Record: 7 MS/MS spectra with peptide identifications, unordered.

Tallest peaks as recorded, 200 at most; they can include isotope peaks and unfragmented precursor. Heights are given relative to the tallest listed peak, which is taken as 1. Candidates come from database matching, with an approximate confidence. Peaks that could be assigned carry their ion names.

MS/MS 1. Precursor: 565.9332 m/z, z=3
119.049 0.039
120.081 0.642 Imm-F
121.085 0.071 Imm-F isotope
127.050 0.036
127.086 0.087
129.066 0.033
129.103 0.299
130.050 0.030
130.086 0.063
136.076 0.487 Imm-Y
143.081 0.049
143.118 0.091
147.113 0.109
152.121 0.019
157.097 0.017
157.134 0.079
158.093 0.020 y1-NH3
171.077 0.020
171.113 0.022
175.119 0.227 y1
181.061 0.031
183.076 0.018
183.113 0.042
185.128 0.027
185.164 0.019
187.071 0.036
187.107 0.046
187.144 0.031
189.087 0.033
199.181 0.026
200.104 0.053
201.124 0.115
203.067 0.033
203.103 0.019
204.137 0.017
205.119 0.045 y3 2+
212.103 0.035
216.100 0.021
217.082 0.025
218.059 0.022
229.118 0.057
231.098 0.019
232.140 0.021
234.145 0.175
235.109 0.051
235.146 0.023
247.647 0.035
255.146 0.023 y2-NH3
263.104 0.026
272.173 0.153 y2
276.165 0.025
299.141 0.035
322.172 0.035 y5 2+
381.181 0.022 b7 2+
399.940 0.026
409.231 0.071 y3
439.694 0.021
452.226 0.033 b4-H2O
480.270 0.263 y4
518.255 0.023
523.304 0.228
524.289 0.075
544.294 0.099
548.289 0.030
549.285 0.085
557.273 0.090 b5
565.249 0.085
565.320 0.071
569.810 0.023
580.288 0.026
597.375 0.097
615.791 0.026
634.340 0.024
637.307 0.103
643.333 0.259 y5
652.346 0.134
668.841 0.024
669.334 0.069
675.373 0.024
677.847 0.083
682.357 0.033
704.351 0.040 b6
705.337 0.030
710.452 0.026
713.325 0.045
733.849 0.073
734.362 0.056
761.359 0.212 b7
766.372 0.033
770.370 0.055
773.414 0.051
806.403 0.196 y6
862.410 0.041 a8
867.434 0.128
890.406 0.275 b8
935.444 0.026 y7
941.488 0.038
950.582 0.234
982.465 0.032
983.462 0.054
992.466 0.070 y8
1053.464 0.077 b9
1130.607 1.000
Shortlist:
1. ERSPSFGEYYAHPR | 0.99

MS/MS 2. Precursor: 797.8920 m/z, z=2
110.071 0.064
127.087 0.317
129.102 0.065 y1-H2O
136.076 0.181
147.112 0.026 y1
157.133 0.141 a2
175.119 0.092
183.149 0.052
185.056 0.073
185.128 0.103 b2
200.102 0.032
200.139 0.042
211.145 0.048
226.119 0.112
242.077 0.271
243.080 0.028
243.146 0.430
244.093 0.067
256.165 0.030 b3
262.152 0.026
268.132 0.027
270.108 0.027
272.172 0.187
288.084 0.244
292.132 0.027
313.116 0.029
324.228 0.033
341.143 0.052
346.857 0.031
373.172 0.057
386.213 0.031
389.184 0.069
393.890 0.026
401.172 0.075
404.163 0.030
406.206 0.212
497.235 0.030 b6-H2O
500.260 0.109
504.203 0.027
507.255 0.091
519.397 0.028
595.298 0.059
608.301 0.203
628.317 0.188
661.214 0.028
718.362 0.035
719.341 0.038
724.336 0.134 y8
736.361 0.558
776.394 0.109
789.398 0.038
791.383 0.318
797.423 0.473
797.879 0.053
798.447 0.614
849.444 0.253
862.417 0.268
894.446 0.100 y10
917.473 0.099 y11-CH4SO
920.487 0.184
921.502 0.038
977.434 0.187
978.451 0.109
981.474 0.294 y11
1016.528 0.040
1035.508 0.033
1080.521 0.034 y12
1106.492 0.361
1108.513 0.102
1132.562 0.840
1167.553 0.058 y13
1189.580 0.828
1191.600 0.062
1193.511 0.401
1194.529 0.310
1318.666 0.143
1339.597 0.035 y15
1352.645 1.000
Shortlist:
1. AIAGDSVSGLGTGGM(ox)GTK | 0.90

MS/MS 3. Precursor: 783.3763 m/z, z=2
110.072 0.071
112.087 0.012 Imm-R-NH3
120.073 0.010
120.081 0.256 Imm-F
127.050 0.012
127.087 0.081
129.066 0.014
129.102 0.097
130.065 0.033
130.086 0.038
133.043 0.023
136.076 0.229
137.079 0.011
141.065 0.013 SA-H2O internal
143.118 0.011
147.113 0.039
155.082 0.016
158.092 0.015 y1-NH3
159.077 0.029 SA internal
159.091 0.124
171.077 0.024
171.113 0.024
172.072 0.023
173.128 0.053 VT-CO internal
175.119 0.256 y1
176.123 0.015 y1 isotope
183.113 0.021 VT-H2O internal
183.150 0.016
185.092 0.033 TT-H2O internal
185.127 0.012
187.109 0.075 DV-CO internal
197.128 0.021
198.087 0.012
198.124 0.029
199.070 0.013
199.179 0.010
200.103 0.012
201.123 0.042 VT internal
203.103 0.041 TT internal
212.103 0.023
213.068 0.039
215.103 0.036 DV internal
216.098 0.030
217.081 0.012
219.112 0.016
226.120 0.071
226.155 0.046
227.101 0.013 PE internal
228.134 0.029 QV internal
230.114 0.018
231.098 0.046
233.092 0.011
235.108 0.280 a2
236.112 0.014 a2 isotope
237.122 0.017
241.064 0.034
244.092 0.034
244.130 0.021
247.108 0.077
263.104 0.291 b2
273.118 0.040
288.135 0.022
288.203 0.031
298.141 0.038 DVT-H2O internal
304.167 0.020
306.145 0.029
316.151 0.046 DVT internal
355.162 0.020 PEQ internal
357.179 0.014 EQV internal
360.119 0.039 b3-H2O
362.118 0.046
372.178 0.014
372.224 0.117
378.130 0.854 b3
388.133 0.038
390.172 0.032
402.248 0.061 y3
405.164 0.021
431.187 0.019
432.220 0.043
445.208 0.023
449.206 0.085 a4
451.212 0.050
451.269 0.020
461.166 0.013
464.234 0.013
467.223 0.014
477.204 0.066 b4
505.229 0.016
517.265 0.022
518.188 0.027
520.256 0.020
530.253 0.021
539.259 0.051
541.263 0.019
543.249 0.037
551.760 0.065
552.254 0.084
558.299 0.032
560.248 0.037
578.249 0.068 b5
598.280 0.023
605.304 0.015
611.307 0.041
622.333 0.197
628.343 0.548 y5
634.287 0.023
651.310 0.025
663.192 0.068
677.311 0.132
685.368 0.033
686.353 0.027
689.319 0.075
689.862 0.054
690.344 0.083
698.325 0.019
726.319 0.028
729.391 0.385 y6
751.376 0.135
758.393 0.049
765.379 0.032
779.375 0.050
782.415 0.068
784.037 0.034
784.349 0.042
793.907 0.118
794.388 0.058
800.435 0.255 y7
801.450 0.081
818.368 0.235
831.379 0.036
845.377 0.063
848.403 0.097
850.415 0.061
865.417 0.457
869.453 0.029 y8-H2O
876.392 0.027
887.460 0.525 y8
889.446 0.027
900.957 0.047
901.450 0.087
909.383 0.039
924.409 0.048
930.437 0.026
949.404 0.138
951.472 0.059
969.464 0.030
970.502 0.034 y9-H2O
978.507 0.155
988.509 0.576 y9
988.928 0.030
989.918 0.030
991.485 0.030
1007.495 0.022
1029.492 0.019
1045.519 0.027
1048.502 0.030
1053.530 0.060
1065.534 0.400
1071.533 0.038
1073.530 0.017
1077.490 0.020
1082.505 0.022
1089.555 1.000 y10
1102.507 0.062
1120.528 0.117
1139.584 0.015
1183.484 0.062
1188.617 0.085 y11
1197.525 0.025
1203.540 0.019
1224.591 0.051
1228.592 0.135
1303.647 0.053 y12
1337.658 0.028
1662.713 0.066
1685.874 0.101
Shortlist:
1. DFDVTTSATPEQVR | 0.99

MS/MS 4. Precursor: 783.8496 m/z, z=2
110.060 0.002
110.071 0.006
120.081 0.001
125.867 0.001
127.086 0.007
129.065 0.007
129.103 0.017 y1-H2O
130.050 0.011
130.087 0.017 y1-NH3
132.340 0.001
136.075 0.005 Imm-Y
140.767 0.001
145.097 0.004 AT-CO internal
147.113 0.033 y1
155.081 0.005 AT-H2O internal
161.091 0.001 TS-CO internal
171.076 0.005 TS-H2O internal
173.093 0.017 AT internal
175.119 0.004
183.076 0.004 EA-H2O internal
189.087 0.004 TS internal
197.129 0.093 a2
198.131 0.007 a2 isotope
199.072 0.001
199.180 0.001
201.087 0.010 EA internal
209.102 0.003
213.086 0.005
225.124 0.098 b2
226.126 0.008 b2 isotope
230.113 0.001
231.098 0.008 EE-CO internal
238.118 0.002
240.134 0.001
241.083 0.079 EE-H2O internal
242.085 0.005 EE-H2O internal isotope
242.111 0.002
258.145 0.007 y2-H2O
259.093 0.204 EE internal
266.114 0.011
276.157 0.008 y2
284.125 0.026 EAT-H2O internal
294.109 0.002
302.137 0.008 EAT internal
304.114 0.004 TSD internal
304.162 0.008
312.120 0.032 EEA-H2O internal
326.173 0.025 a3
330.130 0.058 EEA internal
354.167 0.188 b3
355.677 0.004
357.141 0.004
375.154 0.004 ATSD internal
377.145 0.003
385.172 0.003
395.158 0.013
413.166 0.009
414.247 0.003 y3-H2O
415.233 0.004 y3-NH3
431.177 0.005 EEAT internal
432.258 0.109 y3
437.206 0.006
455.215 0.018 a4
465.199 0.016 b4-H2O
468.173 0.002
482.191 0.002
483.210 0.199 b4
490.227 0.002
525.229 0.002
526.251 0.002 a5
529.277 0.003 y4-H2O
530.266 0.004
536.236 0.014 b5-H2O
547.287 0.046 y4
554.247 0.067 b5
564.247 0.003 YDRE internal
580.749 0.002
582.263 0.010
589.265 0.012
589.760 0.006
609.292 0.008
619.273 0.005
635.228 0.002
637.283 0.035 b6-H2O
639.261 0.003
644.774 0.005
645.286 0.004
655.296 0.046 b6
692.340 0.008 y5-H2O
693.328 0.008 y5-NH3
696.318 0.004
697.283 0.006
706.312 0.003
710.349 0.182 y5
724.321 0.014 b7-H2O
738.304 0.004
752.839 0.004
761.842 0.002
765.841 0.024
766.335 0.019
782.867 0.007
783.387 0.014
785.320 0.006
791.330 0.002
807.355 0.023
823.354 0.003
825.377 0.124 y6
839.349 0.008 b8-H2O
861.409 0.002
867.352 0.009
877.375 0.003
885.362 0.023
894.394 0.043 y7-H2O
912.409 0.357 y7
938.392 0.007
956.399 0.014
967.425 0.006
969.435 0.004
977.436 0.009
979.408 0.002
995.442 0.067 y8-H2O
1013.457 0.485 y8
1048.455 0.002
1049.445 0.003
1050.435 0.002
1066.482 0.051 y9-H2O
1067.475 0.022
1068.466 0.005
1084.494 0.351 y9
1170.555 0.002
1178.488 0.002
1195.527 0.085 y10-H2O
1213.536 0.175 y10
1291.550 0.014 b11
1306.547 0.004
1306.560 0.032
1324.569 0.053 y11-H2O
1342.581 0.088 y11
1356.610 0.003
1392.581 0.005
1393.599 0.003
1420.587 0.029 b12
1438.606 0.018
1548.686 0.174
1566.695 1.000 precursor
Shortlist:
1. (pyro)-QIEEATSDYDREK | 0.99

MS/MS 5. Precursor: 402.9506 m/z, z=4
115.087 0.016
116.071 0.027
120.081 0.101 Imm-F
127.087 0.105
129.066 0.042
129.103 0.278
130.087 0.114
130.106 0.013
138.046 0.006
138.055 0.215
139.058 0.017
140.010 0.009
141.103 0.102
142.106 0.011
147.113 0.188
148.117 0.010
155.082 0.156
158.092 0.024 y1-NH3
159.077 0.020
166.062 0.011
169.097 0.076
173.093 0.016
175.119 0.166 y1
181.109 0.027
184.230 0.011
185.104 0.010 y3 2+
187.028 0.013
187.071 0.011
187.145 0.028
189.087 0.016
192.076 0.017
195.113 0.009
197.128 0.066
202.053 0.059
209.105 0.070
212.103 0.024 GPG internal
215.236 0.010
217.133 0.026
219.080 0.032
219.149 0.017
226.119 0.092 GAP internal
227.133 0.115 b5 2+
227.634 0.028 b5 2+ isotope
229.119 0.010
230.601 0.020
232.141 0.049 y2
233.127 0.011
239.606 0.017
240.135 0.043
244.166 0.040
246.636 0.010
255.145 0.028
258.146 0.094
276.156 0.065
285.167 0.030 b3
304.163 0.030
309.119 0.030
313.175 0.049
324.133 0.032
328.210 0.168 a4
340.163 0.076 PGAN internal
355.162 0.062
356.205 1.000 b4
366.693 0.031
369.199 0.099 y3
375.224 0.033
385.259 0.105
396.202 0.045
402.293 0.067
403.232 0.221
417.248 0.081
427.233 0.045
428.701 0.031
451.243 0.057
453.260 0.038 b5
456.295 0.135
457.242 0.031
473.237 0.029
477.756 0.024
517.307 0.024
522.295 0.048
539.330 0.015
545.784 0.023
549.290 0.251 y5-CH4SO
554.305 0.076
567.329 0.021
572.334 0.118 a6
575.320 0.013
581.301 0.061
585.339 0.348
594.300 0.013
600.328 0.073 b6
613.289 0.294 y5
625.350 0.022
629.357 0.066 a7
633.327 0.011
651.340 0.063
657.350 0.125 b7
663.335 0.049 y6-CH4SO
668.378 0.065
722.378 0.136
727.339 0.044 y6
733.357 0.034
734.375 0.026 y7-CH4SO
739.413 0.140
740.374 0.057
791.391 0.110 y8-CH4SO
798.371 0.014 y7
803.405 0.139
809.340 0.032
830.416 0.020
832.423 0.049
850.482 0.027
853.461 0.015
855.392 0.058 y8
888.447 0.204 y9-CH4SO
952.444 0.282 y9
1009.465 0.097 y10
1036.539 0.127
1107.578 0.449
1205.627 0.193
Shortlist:
1. RAGAPFGPGANPM(ox)HGR | 0.99

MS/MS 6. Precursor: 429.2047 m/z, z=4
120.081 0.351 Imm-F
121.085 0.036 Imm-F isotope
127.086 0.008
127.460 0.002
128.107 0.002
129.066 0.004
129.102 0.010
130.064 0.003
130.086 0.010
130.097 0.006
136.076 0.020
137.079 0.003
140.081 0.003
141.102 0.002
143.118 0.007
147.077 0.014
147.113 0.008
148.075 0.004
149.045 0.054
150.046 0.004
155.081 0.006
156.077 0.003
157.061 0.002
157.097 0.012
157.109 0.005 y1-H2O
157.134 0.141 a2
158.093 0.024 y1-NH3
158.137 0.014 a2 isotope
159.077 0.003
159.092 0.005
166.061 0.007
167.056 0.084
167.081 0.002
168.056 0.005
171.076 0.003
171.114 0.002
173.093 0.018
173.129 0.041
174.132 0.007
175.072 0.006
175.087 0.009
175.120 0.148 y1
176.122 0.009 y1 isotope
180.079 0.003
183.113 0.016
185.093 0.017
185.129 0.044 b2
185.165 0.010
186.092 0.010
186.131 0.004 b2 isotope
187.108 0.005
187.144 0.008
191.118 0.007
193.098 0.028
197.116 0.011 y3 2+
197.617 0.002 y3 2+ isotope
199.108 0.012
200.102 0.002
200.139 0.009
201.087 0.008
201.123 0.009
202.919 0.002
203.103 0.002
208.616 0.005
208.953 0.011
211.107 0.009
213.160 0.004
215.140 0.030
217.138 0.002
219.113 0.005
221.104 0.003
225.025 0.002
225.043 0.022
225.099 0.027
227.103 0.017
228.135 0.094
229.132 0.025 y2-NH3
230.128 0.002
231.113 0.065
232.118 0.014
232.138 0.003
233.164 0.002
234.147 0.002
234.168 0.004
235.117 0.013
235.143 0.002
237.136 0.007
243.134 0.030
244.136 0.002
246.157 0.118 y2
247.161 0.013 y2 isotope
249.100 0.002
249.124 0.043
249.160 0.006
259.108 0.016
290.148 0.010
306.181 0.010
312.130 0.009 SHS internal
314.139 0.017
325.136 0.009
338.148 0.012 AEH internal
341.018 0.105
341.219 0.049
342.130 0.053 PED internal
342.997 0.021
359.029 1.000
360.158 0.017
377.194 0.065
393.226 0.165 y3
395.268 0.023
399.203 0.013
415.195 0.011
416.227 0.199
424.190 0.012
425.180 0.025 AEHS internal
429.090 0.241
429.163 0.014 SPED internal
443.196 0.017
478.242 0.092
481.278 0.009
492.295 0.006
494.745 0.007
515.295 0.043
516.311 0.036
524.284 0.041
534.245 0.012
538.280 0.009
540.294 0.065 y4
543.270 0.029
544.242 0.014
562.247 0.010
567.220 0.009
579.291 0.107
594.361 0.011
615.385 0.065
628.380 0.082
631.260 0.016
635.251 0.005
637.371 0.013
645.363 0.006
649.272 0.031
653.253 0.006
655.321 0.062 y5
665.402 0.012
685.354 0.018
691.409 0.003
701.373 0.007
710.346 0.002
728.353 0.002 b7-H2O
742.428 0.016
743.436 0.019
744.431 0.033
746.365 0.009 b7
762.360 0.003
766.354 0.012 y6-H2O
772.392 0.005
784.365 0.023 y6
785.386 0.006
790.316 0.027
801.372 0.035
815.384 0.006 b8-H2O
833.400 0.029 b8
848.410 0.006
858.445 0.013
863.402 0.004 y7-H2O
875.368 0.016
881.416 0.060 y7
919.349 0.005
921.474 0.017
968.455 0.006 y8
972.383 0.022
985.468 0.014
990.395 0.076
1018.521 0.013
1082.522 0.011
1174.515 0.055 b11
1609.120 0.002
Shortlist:
1. AIAEHSHSPEDFFAR | 0.99

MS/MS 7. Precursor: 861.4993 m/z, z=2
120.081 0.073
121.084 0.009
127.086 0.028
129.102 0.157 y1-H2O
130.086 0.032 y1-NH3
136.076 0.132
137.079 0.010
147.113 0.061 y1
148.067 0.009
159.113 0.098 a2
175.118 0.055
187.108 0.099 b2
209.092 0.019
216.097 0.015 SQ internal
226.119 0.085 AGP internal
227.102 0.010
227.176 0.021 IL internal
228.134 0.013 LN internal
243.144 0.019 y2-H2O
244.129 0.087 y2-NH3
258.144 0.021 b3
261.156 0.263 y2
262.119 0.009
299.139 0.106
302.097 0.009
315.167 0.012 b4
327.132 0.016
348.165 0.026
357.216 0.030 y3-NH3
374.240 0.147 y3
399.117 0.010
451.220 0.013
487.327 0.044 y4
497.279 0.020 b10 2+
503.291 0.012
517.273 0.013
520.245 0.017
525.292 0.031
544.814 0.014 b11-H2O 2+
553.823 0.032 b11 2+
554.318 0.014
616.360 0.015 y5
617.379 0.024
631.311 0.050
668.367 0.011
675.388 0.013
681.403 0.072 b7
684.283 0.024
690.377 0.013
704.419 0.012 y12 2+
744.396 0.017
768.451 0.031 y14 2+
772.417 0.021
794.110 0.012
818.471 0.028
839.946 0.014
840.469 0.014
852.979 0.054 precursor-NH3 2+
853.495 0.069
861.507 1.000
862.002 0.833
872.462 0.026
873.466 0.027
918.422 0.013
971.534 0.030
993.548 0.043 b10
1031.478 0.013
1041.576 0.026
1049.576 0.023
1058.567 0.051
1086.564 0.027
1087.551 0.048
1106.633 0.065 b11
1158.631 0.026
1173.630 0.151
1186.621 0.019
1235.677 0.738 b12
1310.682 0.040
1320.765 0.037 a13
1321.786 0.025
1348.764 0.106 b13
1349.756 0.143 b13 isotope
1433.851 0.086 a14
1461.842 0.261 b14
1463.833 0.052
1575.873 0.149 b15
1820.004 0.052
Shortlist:
1. SVAGPLRPSQLEILNK | 0.99

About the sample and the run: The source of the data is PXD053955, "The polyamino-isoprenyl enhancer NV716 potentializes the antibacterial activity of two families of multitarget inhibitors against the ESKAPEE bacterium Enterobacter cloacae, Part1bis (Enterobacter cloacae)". organism=Enterobacter cloacae. Cells treated overnight with probe plus NV716 were bead-lysed, clicked to desthiobiotin-PEG3-azide and enriched on streptavidin. Proteins ran briefly into a NuPAGE gel and were trypsin digested. LC-MS/MS ran on a Q Exactive Plus with HCD, label-free quantification. Digestion of the proteins employed trypsin. What were the spectra measured on? Q Exactive Plus. Fragments with a clear isotope pattern were recalculated as singly charged ions.